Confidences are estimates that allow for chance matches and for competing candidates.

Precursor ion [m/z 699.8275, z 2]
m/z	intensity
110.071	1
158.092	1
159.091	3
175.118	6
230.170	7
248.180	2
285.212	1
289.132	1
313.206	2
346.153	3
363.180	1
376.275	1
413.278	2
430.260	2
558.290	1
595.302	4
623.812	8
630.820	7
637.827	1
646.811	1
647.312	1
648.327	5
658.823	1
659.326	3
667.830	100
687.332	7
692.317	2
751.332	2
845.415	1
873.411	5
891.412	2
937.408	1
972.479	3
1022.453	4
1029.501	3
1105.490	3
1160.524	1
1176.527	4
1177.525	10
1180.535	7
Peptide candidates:
- [TMT6plex]-M[Oxidation]MNEWVGMR: 95%
Modifications: a TMT 6/10/11-plex tag on the N-terminus and oxidation on M1; Molecular formula: C56[13C]4H96N15[15N]O16S3; Calculated monoisotopic mass: 1397.6457 Da; Intensity explained: 70%; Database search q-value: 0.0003; From protein: N-acetyltransferase-like protein (CTHT_0064840, G0SG30); Taxon: Chaetomium thermophilum; Observed mass: 1397.640 Da; Residues whose order the peaks leave open: N3-E4, G7-M8
Ions assigned: 158.092 = y1-NH3+; 159.091 = Imm-W; 175.118 = y1+; 230.170 = whole tag; 289.132 = y2-NH3+; 346.153 = y3-NH3+; 363.180 = y3+; 558.290 = b3-CH4SO+; 648.327 = y5+; 667.830 = parent-CH4SO++; 687.332 = b4-CH4SO+; 751.332 = b4+; 873.411 = b5-CH4SO+; 891.412 = y7+; 937.408 = b5+; 972.479 = b6-CH4SO+; 1022.453 = y8+; 1029.501 = b7-CH4SO+

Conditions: Sample: Thermochaetoides thermophila. Conditions of this sample: strain: CGMCC 3.17990; material: mycelium; medium: CCM medium; time: 3 days growth; temperature: 30, 50 and 55 °C mixed in one TMT set; fraction: 11. Peptides were generated by digestion with trypsin. The mass spectrometer used was Q Exactive Plus, with HCD as the fragmentation method.